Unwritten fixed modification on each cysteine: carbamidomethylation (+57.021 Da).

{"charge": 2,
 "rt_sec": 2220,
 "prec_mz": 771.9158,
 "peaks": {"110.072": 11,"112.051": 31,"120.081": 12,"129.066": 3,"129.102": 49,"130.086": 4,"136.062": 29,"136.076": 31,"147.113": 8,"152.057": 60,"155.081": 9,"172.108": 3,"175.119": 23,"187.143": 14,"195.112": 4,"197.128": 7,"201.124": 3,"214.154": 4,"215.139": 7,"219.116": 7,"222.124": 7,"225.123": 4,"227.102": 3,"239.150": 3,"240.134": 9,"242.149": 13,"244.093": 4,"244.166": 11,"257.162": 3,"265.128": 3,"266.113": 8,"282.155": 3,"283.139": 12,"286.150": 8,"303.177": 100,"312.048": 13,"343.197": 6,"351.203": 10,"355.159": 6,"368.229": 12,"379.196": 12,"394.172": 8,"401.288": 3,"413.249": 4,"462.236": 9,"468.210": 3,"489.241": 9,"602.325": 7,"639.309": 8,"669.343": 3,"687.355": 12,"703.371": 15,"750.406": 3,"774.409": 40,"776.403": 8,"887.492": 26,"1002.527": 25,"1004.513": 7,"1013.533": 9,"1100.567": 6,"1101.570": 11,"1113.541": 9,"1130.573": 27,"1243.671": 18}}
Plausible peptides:
* (carb)-KQLQDIATLADQR - confident
Theoretical neutral mass: 1541.8162 Da
Precursor mass error: +0.6 ppm
Matched intensity: 46%
Taxon: Homo sapiens
Observed mass: 1541.817 Da
What each peak is: 172.108 (b1), 175.119 (y1), 187.143 (internal TL-CO), 197.128 (internal TL-H2O), 214.154 (internal QL-CO), 215.139 (internal TL), 242.149 (internal QL), 244.093 (internal QD), 282.155 (b2-H2O), 283.139 (b2-NH3), 286.150 (y2-NH3), 303.177 (y2), 379.196 (y7-NH3(2+)), 413.249 (b3), 489.241 (y4), 602.325 (y5), 639.309 (b5-NH3), 703.371 (y6), 774.409 (y7), 887.492 (y8), 1002.527 (y9), 1130.573 (y10), 1243.671 (y11)

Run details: Sample source (organism): Homo sapiens. Recorded for this sample: material: lung tissue; clinical group: lung squamous cell carcinoma tumor; method: label-free LC-MS/MS, Q Exactive, basic reversed-phase fractionation; fraction: bRPLC fraction 05. Proteolysis: trypsin. Fragmentation mode: HCD.